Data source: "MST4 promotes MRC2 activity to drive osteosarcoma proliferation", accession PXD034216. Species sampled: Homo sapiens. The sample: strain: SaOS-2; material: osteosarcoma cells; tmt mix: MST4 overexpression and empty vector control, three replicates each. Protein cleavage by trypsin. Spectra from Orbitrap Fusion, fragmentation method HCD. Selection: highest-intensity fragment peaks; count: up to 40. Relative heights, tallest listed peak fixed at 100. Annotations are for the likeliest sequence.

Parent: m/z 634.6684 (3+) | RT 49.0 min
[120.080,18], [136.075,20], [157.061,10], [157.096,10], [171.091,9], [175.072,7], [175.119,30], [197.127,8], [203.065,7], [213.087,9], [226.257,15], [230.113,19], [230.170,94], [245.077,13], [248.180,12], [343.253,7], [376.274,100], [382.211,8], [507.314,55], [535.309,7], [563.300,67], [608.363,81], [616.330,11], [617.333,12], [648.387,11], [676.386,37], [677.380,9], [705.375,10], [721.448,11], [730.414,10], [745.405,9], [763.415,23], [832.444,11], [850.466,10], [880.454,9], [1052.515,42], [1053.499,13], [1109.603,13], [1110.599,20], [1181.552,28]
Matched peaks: 376.274 y1; 507.314 y2; 608.363 y3; 721.448 y4; 563.300 b3; 676.386 b4; 763.415 b5; 1052.515 b8; 1181.552 b9; 745.405 b5-H2O; 832.444 b6-H2O; 535.309 a3; 648.387 a4; 157.061 SS-H2O internal; 175.072 SS internal; 203.065 SD internal; 245.077 DE internal; 120.080 immonium F; 230.170 whole tag
Possible sequences: {"(+229.16)-FGEISSSDEITMK(+229.16)": "almost certain"}
Mods: a TMT 6/10/11-plex tag on the N-terminus and a TMT 6/10/11-plex tag on K13 | Elemental formula: C77[13C]8H138N16[15N]2O28S | Monoisotopic mass: 1900.9858 Da | Precursor mass error: -1.3 ppm | Intensity explained: 70% | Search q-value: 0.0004 | Protein match: Protein DOP1B (DOP1B, Q9Y3R5) | Taxon: Homo sapiens | Observed mass: 1900.983 Da | Order taken from the database: F1-E3, S6-D8